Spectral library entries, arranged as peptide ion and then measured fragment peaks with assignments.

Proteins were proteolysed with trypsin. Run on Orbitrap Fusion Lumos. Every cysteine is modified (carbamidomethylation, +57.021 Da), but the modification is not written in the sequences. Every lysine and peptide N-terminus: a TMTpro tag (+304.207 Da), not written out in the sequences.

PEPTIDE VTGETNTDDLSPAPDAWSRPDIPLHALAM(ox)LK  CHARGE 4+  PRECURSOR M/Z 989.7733
(110.071 45) (imm. H)
(226.822 74)
(305.214 16) (tag ion)
(332.108 18) (int TDD)
(376.288 17) (a1)
(387.719 13)
(404.282 64) (b1)
(451.319 100) (y1)
(495.265 13)
(504.268 32)
(505.329 25) (b2)
(552.329 26) (y7++)
(562.351 16) (b3)
(564.403 65) (y2)
(601.779 12)
(610.290 54)
(610.784 62)
(647.441 53) (y3-CH4SO)
(691.392 91) (b4)
(710.350 14)
(711.437 52) (y3)
(713.940 13) (y10++)
(718.476 62) (y4-CH4SO)
(719.353 25)
(782.474 72) (y4)
(792.439 57) (b5)
(813.418 15)
(821.416 14)
(831.560 33) (y5-CH4SO)
(840.793 32)
(895.558 34) (y5)
(902.598 27) (y6-CH4SO)
(906.480 44) (b6)
(966.596 30) (y6)
(974.272 17)
(997.834 38)
(1007.531 18) (b7)
(1021.177 13) (b26+++)
(1021.511 32) (b26+++ isotope)
(1059.203 29)
(1070.604 12)
(1083.219 21)
(1093.506 22)
(1122.555 33) (b8)
(1144.145 23) (y18-CH4SO++)
(1144.646 38) (y18-CH4SO++ isotope)
(1176.145 17) (y18++)
(1176.649 42) (y18++ isotope)
(1228.191 27)
(1228.694 85)
(1237.583 82) (b9)
(1260.692 75)
(1266.107 43)
(1272.707 30)
(1304.209 24)
(1322.644 32)
(1350.674 23) (b10)
(1413.716 15)
(1417.726 15)
(1419.684 22) (b11-H2O)
(1427.220 17) (b24++)
(1427.708 48)
(1437.697 39) (b11)
(2981.280 22)
Conf.: 0.99

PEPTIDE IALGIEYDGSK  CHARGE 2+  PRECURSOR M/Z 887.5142
(136.076 19) (imm. Y)
(226.819 100)
(228.880 6)
(232.176 10)
(233.180 19)
(271.141 6)
(305.213 30) (tag ion)
(337.092 6)
(388.287 12)
(390.303 20) (a1)
(400.703 7)
(406.261 15)
(418.297 59) (b1)
(451.319 50) (y1)
(489.334 30) (b2)
(498.753 15)
(519.025 6)
(547.314 9)
(560.325 6)
(583.305 16)
(588.381 9)
(595.371 41) (y3)
(602.419 23) (b3)
(604.383 8)
(605.395 7)
(607.285 6)
(654.340 10)
(659.440 29) (b4)
(710.398 16) (y4)
(744.527 9) (a5)
(745.445 12)
(747.942 7)
(769.370 14)
(772.523 14) (b5)
(873.464 28) (y5)
(882.423 9)
(883.411 57)
(901.568 17) (b6)
(954.462 20)
(996.497 25)
(1002.510 18) (y6)
(1118.520 12)
(1172.613 25) (y8)
(1179.655 27) (b8)
(1246.590 16)
(1248.121 8)
(1285.690 15) (y9)
(1316.619 10)
(1317.621 12)
(1356.733 21) (y10)
(1595.870 9)
(1612.878 50)
(1617.873 11)
Conf.: 0.99